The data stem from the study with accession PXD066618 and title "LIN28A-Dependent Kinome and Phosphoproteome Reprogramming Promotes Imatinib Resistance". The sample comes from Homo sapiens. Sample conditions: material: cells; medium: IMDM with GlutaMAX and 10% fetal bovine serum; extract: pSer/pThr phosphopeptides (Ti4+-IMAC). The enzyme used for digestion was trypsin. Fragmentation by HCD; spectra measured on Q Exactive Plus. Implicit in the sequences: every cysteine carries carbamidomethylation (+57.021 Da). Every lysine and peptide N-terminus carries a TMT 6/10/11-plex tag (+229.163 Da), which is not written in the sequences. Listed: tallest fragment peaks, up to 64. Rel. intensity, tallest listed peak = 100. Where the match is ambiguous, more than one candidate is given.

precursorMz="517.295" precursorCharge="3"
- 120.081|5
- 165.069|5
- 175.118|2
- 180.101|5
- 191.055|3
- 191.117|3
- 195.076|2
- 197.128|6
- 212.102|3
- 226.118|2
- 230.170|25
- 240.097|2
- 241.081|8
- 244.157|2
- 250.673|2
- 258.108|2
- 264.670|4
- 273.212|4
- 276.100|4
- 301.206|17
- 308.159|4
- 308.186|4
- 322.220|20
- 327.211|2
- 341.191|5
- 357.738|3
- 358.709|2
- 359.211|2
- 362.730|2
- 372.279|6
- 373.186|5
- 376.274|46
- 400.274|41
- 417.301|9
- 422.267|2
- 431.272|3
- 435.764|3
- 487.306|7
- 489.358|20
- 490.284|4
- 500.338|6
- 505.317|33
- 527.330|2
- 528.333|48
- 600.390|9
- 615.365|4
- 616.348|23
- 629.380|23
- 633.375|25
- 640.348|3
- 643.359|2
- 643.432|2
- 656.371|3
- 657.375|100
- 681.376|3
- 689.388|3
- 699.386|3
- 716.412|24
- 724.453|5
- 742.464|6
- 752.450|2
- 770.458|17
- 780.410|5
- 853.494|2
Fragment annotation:
m/z 376.274: y1 +K
m/z 505.317: y2 +E
m/z 633.375: y3 +Q
m/z 780.410: y4 +M[+15.9949]
m/z 301.206: b1 +A
m/z 400.274: b2 +V
m/z 528.333: b3 +Q
m/z 657.375: b4 +E
m/z 770.458: b5 +I
m/z 487.306: y2-H2O
m/z 244.157: y2-H2O++
m/z 615.365: y3-H2O
m/z 616.348: y3-NH3
m/z 308.186: y3-H2O++
m/z 716.412: y4-CH4SO
m/z 640.348: b4-NH3
m/z 752.450: b5-H2O
m/z 853.494: b6-CH4SO
m/z 273.212: a1
m/z 372.279: a2
m/z 500.338: a3
m/z 629.380: a4
m/z 742.464: a5
m/z 240.097: int(QE-H2O)
m/z 258.108: int(QE)
m/z 276.100: int(M[+15.9949]Q)
m/z 230.170: whole tag
Hits: {"AVQEIM[+15.9949]QEK": 0.99}
Theoretical neutral mass: 1548.8587 Da
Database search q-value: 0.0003
Taxon: Homo sapiens
Neutral mass: 1548.863 Da